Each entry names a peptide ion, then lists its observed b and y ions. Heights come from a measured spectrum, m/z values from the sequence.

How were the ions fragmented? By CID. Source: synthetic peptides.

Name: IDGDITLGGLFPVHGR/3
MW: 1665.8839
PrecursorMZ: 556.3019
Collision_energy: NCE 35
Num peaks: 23
175.119 2 y1
229.118 8 b2
283.164 4 y5^2
356.698 3 y6^2
369.199 2 y3
401.167 5 b4
441.751 3 y8^2
468.268 3 y4
470.262 16 y9^2
514.251 5 b5
526.804 10 y10^2
565.320 11 y5
577.327 42 y11^2
615.298 1 b6
633.870 23 y12^2
691.383 5 y13^2
712.389 4 y6
719.894 100 y14^2
728.383 2 b7
777.407 55 y15^2
842.425 1 b9
939.516 1 y9
955.509 3 b10

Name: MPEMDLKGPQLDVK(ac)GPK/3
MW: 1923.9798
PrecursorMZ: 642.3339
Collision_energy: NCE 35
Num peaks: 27
229.101 2 b2
301.187 2 y3
358.143 11 b3
471.293 4 y4
489.184 4 b4
512.295 8 y9^2
540.806 11 y10^2
564.265 2 b10^2
570.361 8 y5
604.211 6 b5
604.854 15 y11^2
620.807 8 b11^2
661.396 25 y12^2
678.320 2 b12^2
685.388 9 y6
717.295 4 b6
718.909 25 y13^2
784.429 43 y14^2
798.472 8 y7
812.907 2 b14^2
841.418 6 b15^2
845.390 4 b7
848.951 60 y15^2
889.944 2 b16^2
897.477 100 y16^2
1023.583 2 y9
1080.605 8 y10

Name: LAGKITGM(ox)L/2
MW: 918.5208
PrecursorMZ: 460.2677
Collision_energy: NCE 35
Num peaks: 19
132.102 2 y1
185.128 31 b2
185.626 7 b4^2
242.150 2 b3
279.137 6 y2
336.159 14 y3
368.207 2 y7^2
370.245 7 b4
394.720 100 b8^2
403.726 14 y8^2
437.206 30 y4
483.329 14 b5
550.291 5 y5
584.377 22 b6
641.398 6 b7
678.385 2 y6
735.407 99 y7
788.433 17 b8
806.444 19 y8

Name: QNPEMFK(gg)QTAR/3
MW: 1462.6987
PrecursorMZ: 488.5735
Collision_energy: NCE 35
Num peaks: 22
175.119 6 y1
238.135 2 y4^2
243.109 13 b2
246.156 6 y2
340.162 1 b3
347.204 13 y3
359.204 17 y5^2
432.738 21 y6^2
469.204 100 b4
475.262 31 y4
495.229 1 b7^2
498.258 13 y7^2
559.258 11 b8^2
562.779 3 y8^2
600.245 3 b5
609.782 4 b9^2
611.306 34 y9^2
645.301 5 b10^2
668.327 8 y10^2
717.400 4 y5
747.313 5 b6
864.469 1 y6

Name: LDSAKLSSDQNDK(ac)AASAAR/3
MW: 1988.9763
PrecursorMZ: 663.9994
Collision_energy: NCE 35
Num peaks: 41
229.118 7 b2
246.156 7 y2
316.150 2 b3
317.193 16 y3
358.706 7 y7^2
387.187 3 b4
401.719 2 b8^2
404.225 63 y4
416.220 9 y8^2
459.232 2 b9^2
473.241 15 y9^2
475.262 90 y5
515.282 8 b5
523.262 7 b10^2
537.270 14 y10^2
546.299 100 y6
580.283 9 b11^2
594.784 9 y11^2
628.366 18 b6
637.797 43 b12^2
681.816 9 y13^2
715.398 21 b7
716.405 32 y7
722.849 47 b13^2
738.358 11 y14^2
758.368 41 b14^2
793.886 33 b15^2
802.430 14 b8
831.432 20 y8
837.402 20 b16^2
872.921 14 b17^2
881.440 46 y17^2
908.440 11 b18^2
917.457 12 b9
938.953 4 y18^2
945.475 12 y9
1045.516 11 b10
1073.533 1 y10
1159.559 6 b11
1274.586 6 b12
1275.592 2 y12